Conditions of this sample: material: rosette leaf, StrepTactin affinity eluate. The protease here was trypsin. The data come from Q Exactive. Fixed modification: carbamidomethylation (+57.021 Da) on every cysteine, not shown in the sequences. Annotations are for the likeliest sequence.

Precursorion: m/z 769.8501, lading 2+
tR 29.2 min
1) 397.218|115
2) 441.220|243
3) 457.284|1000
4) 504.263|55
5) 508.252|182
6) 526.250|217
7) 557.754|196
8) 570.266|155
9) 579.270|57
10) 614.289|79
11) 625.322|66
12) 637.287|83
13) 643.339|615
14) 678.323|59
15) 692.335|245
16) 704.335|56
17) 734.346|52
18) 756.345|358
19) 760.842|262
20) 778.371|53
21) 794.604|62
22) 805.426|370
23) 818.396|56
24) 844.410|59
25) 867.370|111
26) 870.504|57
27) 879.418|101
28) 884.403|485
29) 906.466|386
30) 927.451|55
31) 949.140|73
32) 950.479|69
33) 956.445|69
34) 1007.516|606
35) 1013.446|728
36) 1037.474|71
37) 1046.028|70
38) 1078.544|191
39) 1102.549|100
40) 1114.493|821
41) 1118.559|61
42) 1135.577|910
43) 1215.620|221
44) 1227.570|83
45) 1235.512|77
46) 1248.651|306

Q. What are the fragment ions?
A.
y(8)	1114.493
y(7)	1013.446
y(6)	884.403
y(5)	756.345
prec-H2O++	760.842
y(3)	441.220
b(5)	526.250
y(8)++	557.754
y(4)	570.266
y(6)-NH3	867.370
b(6)-H2O	637.287
y(9)	1227.570
y(9)++	614.289

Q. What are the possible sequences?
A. (-17.03)-QAELTEQWEHER, almost certain

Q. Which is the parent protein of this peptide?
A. Chaperone protein ClpB3, chloroplastic (CLPB3, Q9LF37), residues 531 to 542; the same sequence is also encoded elsewhere (other genes: 1).

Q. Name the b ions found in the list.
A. b5.